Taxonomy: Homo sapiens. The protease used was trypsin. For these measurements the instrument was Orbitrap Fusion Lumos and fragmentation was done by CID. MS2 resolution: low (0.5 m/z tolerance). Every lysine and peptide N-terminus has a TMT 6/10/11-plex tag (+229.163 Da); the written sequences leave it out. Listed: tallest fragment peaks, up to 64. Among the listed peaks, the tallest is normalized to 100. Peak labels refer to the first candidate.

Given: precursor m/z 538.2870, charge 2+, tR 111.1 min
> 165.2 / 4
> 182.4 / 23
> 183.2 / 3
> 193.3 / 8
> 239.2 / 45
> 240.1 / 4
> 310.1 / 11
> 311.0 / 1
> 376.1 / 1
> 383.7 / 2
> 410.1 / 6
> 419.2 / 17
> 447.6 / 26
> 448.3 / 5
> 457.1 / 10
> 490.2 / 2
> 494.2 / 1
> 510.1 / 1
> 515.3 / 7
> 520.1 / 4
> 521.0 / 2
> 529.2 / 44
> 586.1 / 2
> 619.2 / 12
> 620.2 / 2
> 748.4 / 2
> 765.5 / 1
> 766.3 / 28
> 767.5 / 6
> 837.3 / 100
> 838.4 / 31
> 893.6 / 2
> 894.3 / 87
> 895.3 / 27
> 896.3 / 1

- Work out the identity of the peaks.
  [(239.2, "y2"), (310.1, "y3"), (457.1, "y4"), (490.2, "b2"), (529.2, "prec-H2O²⁺"), (586.1, "y5"), (619.2, "b3"), (620.2, "b3 13C"), (748.4, "b4-H2O"), (766.3, "b4"), (767.5, "b4 13C"), (837.3, "b5"), (838.4, "b5 13C"), (894.3, "b6"), (895.3, "b6 13C")]

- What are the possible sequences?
  1. LFEFAGY (0.99)

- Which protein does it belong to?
  Arginine--tRNA ligase, cytoplasmic (RARS1, P54136), residues 224 to 230.